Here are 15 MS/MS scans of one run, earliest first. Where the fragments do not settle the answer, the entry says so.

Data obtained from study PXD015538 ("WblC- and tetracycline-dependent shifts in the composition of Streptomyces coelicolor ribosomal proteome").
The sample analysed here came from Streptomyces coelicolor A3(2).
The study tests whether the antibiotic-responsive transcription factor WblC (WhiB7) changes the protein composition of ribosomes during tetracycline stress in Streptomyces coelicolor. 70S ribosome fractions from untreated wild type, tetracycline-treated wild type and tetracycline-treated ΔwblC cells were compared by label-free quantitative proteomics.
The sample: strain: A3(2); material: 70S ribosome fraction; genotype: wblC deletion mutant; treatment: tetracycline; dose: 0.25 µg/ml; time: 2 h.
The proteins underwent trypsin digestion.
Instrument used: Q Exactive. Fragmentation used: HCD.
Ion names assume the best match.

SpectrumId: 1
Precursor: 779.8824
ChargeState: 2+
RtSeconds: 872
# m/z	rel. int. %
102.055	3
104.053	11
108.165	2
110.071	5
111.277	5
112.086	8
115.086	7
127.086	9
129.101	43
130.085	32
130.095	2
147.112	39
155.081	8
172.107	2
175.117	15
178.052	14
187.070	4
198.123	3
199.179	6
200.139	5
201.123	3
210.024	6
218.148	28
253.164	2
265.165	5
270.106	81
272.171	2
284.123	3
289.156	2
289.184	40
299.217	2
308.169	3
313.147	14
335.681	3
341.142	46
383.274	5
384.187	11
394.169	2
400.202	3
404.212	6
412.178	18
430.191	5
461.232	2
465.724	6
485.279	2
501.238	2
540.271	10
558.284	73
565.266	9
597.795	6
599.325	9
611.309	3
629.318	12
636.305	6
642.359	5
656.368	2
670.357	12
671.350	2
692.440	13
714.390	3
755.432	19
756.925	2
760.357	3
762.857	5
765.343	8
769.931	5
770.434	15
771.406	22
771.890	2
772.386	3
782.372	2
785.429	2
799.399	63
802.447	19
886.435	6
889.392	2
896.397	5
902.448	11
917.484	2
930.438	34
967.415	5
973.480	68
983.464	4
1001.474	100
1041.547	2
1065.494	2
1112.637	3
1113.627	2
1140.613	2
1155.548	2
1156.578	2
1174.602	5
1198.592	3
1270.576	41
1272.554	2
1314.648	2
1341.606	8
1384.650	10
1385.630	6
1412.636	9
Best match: no reliable match

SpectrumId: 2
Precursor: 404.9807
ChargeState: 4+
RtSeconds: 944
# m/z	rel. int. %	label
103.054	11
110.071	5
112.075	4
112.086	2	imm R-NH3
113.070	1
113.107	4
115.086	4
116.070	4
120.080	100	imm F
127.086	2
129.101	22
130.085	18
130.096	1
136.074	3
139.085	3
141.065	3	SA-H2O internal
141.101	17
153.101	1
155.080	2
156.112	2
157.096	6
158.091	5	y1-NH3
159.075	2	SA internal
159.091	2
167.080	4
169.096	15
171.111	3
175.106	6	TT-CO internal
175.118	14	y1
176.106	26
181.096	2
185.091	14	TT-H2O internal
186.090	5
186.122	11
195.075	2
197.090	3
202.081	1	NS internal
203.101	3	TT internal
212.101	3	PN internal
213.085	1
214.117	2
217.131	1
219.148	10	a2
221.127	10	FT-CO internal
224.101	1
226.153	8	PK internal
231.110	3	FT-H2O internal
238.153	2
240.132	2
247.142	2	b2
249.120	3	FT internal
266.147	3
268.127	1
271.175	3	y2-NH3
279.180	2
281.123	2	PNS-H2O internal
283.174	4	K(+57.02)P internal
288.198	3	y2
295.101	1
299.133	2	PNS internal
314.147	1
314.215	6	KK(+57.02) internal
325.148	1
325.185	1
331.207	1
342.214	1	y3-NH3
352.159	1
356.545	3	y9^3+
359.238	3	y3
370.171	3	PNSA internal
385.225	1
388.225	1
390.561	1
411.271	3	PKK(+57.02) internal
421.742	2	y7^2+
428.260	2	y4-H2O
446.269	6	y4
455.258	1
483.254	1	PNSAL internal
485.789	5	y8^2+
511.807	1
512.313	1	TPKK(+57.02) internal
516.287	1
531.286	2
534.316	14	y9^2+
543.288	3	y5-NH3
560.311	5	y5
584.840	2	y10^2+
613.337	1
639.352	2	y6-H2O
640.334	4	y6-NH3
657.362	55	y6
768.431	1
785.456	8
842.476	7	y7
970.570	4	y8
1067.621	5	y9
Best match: VFTTTPKK(+57.02)PNSALR, 0.70 / VFTTTPK(+57.02)KPNSALR, 0.20

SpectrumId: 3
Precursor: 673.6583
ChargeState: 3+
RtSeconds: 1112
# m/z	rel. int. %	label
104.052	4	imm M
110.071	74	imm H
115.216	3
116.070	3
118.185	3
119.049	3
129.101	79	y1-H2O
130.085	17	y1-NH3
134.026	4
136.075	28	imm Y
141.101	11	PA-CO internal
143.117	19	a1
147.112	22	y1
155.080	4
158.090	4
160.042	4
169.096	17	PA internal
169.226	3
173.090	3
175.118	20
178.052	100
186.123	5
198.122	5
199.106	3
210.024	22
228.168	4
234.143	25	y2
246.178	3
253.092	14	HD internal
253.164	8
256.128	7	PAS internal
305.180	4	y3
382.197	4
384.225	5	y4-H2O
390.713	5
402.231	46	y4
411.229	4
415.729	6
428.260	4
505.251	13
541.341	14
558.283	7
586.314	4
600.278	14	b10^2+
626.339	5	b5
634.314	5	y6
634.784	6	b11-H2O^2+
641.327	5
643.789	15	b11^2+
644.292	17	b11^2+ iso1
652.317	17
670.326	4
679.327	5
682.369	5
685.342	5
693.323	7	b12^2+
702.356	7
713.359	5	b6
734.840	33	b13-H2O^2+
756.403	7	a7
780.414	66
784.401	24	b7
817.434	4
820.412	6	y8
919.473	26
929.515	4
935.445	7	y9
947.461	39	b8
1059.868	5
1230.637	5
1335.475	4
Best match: (+57.02)-LRNANSAYHDSVTMPASK, 0.55 / anything else, 0.45

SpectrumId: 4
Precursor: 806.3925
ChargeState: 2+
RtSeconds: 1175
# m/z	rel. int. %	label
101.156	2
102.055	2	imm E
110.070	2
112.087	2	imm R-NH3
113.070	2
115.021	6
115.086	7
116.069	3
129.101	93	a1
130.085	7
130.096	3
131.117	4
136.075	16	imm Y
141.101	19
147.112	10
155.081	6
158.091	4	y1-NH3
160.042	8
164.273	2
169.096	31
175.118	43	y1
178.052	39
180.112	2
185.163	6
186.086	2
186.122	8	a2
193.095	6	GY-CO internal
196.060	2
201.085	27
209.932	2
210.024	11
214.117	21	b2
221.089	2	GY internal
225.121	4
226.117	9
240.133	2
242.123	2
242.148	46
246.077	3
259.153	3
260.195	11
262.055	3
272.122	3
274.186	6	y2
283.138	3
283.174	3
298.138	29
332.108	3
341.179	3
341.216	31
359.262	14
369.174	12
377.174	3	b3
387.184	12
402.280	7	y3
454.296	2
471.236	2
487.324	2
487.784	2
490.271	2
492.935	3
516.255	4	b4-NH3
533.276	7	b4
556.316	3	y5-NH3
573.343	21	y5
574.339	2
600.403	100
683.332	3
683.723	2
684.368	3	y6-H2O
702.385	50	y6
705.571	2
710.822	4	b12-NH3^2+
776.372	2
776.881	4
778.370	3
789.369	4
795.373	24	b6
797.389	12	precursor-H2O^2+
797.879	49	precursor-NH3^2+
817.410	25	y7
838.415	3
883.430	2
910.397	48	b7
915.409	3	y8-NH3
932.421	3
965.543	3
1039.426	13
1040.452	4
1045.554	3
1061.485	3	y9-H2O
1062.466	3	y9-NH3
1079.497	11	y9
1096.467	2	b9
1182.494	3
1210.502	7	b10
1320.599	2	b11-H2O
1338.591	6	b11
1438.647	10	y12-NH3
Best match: (+57.02)-VGYRFDDEGNKVR, 0.75 / anything else, 0.25

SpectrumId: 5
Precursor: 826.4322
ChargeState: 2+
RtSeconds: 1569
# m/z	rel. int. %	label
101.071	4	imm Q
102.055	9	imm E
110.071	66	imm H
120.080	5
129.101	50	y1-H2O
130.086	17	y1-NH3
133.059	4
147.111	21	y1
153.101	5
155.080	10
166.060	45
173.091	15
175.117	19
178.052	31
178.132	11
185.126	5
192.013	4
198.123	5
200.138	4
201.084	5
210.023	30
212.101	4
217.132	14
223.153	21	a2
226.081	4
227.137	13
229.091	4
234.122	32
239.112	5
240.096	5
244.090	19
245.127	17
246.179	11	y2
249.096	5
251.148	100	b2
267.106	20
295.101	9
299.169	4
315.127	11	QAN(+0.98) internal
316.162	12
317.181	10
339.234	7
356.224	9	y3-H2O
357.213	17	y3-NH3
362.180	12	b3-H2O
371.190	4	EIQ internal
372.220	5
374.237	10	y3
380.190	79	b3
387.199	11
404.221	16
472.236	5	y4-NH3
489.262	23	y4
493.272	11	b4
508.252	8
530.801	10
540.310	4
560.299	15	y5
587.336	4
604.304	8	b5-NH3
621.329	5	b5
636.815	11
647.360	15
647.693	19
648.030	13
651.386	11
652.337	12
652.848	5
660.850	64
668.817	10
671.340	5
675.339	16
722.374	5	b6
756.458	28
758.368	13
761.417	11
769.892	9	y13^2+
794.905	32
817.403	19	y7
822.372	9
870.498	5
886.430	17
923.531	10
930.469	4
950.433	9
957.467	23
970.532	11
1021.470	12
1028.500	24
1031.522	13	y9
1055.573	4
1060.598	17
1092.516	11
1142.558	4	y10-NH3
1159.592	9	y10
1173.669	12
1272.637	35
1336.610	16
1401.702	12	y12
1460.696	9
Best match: IHEIQTIEQAN(+0.98)QVK, 0.98

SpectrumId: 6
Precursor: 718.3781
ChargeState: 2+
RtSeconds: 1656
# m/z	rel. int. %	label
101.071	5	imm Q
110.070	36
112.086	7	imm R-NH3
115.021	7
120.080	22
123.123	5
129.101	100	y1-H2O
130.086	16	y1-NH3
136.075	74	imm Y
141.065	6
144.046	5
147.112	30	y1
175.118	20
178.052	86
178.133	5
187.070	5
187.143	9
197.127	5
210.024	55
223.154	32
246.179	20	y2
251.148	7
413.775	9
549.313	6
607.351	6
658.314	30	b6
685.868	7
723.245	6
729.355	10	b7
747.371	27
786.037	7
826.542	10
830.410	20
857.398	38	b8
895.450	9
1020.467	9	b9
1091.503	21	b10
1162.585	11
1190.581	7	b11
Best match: RSLGEN(+0.98)AQYAVVK, 0.90

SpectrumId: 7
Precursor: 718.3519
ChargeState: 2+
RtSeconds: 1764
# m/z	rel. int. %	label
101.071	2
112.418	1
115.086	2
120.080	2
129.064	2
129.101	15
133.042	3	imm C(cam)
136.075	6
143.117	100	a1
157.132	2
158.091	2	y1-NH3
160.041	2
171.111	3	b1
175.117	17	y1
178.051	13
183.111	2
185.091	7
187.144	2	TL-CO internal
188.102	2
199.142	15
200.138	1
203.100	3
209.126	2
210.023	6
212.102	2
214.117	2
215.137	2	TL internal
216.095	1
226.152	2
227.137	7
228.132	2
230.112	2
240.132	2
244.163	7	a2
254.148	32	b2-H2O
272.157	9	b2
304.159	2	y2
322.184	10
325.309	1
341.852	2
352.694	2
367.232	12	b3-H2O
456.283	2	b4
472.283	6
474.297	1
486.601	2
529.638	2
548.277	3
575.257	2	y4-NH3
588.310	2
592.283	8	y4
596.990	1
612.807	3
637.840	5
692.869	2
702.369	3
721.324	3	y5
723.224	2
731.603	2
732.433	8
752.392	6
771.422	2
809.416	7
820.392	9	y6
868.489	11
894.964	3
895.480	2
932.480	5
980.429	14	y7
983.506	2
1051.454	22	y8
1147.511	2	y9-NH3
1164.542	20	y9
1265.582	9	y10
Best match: (+57.02)-ITLAC(+57.02)VEC(+57.02)KER, 0.85 / anything else, 0.15

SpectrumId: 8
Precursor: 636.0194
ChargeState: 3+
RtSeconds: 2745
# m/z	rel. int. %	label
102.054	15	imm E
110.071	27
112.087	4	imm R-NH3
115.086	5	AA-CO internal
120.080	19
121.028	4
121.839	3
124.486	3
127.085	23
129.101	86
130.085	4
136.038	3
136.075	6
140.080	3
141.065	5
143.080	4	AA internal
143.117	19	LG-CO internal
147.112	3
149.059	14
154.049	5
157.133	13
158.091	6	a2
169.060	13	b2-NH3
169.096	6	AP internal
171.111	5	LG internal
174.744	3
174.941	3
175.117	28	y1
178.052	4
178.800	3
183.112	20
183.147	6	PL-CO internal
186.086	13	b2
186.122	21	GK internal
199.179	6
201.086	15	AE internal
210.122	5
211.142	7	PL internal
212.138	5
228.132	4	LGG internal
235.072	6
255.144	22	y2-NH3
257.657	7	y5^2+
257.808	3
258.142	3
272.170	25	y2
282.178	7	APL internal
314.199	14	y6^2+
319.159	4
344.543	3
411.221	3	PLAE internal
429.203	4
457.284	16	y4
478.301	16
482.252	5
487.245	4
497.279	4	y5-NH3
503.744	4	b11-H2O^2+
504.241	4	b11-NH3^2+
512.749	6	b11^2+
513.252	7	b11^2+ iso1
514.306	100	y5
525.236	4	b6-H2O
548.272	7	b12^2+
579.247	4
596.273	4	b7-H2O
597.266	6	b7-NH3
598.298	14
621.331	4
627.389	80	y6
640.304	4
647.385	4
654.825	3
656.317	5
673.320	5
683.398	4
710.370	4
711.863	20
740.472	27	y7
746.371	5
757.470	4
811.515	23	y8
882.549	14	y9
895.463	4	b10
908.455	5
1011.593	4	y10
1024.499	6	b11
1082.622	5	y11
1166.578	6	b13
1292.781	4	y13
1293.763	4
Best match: ANGN(+0.98)GKAPLAEAALLGGKPR, 0.90

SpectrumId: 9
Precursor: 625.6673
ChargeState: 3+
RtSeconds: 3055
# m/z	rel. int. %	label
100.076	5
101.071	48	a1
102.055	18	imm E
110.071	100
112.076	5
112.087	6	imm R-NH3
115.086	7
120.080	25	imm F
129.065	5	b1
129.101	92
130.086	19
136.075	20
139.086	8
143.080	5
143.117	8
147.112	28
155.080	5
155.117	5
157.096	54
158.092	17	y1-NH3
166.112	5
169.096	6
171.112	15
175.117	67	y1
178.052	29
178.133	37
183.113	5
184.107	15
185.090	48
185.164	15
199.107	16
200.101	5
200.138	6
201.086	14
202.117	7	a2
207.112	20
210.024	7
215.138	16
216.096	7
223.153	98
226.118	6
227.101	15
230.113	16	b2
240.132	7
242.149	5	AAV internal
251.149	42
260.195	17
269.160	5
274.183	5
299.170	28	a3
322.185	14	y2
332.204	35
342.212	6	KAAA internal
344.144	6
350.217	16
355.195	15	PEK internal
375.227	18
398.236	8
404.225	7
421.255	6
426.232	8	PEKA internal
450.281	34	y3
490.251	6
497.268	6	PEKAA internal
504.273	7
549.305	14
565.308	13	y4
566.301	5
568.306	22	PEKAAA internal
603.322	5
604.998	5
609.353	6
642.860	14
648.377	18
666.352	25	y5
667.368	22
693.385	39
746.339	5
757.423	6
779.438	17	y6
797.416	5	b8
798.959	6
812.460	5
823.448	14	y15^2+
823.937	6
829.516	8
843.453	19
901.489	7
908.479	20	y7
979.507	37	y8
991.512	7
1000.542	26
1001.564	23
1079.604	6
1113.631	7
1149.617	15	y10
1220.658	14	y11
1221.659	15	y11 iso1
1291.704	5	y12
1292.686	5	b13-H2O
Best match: (+57.02)-ATPEKAAAVAELTDKFR, 0.90

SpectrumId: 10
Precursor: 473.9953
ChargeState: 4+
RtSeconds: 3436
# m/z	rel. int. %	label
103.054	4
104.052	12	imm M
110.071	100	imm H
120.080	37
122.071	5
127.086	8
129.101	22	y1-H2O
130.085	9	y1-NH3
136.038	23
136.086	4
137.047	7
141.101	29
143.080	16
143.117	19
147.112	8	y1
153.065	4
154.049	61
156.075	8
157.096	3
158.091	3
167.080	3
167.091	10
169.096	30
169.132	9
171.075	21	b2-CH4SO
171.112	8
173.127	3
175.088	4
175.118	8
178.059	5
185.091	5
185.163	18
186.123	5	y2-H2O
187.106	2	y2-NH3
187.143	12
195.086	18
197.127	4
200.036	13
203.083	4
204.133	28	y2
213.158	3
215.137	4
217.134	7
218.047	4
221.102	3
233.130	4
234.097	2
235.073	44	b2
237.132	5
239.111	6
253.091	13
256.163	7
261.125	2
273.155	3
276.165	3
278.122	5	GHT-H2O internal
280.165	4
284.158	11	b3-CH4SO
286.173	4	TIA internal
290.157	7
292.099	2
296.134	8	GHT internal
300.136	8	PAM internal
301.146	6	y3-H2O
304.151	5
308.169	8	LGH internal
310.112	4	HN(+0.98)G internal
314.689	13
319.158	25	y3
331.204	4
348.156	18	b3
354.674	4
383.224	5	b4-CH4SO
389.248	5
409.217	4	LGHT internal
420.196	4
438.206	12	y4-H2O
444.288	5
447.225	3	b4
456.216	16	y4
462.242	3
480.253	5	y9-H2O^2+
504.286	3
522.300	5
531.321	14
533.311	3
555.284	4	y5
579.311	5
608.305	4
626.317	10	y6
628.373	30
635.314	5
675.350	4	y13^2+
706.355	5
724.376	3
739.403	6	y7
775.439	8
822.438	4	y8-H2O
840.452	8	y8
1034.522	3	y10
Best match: SM(+15.99)IVPAMLGHTIAVHN(+0.98)GK, 0.99

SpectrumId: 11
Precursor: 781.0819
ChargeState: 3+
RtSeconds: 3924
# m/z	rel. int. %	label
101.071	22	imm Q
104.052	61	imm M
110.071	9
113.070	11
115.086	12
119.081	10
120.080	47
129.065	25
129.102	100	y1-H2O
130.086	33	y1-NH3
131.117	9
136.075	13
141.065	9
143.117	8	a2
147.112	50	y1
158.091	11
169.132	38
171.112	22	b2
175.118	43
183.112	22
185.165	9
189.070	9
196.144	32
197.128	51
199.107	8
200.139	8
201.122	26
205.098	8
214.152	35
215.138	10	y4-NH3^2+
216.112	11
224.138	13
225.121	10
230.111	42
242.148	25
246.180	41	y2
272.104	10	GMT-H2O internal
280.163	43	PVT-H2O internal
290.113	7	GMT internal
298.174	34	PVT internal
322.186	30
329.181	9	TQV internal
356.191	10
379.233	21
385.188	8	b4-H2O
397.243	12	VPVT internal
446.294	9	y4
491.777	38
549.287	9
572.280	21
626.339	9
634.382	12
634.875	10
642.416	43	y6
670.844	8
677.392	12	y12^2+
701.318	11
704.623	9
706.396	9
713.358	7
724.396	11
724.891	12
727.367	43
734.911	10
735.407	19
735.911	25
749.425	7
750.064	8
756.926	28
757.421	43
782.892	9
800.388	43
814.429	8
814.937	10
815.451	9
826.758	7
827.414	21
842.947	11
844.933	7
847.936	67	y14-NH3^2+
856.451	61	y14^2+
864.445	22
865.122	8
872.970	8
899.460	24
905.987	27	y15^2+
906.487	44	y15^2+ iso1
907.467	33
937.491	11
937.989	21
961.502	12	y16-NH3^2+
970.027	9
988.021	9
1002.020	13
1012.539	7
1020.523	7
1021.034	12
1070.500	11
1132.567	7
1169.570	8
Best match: LGMTQVWD(+57.02)ENNRVVPVTVVK, 0.30 / anything else, 0.70

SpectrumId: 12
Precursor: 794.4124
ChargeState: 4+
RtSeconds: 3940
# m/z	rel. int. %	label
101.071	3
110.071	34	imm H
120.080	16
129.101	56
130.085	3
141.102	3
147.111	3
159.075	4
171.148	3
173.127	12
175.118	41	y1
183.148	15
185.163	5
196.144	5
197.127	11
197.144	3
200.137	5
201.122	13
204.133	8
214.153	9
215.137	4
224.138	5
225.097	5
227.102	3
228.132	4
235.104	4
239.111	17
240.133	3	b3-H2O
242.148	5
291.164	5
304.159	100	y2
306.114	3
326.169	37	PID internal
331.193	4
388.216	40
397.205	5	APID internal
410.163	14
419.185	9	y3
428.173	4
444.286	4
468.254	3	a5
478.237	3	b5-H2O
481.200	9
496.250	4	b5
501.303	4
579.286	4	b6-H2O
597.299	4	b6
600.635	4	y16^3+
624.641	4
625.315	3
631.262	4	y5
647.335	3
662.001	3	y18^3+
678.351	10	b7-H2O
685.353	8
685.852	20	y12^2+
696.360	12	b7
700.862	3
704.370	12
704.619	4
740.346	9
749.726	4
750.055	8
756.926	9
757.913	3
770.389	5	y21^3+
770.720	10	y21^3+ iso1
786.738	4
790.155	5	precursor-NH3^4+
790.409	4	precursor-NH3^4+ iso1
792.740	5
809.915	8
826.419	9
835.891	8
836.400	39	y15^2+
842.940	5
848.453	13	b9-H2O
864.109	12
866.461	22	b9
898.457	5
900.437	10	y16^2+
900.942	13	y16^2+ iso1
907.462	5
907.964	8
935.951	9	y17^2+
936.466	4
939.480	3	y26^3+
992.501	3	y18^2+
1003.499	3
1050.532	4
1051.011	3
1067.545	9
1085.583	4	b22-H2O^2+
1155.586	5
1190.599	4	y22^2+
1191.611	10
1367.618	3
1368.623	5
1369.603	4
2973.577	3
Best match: GSLTHTVVAPIDIAKGEDGVLNVTRPN(+0.98)DER, 0.95

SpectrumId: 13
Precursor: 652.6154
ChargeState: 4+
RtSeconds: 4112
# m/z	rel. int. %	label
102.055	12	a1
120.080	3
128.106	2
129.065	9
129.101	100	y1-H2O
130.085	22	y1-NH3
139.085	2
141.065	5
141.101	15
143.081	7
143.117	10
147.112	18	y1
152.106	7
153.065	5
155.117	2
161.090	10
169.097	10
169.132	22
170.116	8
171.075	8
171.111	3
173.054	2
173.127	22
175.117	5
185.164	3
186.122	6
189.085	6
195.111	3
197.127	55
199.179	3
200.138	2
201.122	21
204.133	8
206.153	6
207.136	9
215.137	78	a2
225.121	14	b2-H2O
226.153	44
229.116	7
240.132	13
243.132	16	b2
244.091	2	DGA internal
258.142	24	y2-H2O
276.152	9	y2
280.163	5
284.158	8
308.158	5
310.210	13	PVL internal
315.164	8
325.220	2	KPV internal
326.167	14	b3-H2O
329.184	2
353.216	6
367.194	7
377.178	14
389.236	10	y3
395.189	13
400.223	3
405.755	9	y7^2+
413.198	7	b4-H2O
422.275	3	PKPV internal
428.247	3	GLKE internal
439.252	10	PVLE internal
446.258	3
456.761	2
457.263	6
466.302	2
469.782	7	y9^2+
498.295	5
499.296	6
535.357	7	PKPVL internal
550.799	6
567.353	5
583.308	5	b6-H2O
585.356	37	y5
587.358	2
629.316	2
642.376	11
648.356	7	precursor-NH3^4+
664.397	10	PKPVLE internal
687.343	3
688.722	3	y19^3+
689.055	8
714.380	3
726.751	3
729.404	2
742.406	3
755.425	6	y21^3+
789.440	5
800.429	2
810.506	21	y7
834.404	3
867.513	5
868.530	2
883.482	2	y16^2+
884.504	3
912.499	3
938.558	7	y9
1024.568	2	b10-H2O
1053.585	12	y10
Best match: ELTSLGLKEAK(+57.02)DLVDGAPKPVLEK, 0.30 / ELTSLGLKEAKD(+57.02)LVDGAPKPVLEK, 0.05 / anything else, 0.65

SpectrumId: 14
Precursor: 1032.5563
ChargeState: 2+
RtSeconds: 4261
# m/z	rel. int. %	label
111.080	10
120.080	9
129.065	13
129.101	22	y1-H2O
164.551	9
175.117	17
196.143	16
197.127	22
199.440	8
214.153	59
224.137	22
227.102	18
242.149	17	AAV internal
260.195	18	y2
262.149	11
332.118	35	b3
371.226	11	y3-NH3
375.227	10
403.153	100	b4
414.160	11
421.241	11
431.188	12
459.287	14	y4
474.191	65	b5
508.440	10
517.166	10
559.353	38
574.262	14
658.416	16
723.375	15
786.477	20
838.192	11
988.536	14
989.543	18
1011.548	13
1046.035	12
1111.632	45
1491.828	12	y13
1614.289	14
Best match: (+43.01)-SSNAAVLTEYRGLTVAQLK, 0.40 / anything else, 0.60

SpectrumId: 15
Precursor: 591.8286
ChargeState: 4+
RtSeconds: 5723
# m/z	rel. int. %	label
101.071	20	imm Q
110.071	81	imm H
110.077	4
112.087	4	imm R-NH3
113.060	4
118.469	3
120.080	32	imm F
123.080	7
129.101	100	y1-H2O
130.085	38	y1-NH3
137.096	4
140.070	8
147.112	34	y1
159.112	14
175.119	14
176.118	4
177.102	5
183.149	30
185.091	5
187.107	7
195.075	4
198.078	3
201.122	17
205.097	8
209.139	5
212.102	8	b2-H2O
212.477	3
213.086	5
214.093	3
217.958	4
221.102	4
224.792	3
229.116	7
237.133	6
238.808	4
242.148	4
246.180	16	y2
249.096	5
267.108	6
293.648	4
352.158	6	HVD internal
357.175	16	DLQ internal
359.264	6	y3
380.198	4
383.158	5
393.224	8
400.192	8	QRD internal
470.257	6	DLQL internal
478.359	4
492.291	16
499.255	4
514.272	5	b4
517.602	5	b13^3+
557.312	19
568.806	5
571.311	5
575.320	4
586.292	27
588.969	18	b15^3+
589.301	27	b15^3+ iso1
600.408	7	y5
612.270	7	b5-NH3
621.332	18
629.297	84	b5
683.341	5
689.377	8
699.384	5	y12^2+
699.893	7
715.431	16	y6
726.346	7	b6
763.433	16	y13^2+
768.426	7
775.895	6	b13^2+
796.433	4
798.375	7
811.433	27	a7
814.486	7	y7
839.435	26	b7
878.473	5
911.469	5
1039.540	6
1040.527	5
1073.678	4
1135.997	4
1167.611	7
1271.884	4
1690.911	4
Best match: (+43.01)-SVQRDPIKGFLEHVDLQLVK, 0.75 / anything else, 0.25